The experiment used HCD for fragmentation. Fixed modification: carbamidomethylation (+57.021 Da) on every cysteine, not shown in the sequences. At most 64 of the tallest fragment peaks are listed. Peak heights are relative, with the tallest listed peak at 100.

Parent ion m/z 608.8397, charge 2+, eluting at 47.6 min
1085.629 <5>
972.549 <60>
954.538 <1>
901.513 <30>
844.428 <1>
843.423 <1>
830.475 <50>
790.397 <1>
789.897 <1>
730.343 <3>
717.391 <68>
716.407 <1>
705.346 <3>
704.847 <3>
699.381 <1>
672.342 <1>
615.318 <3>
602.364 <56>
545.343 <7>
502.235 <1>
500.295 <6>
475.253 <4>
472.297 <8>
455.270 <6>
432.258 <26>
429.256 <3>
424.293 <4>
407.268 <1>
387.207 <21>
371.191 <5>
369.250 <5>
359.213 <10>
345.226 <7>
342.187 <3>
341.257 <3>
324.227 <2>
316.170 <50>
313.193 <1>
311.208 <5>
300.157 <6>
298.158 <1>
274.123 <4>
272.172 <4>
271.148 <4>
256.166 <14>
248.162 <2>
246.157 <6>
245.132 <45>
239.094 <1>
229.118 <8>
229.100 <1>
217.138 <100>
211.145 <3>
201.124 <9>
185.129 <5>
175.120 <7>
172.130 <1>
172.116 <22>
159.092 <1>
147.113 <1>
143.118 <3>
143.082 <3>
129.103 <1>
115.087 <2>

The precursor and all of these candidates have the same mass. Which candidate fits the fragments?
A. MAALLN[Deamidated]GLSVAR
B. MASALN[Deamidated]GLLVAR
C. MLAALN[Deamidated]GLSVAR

Candidate C, MLAALN[Deamidated]GLSVAR.

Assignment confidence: 0.99
Marked peaks: 175.12 -> y1, 246.16 -> y2, 345.23 -> y3, 432.26 -> y4, 545.34 -> y5, 602.36 -> y6, 717.39 -> y7, 830.48 -> y8, 901.51 -> y9, 972.55 -> y10, 1085.63 -> y11, 245.13 -> b2, 316.17 -> b3, 387.21 -> b4, 500.30 -> b5, 615.32 -> b6, 672.34 -> b7, 699.38 -> y7-H2O, 954.54 -> y10-H2O, 298.16 -> b3-H2O, 217.14 -> a2, 359.21 -> a4, 472.30 -> a5, 115.09 -> int AA-CO, 143.08 -> int AA, 185.13 -> int LA, 201.12 -> int LS, 229.12 -> int LN[Deamidated], 256.17 -> int LAA, 300.16 -> int ALN[Deamidated], 369.25 -> int LAAL, 371.19 -> int AALN[Deamidated]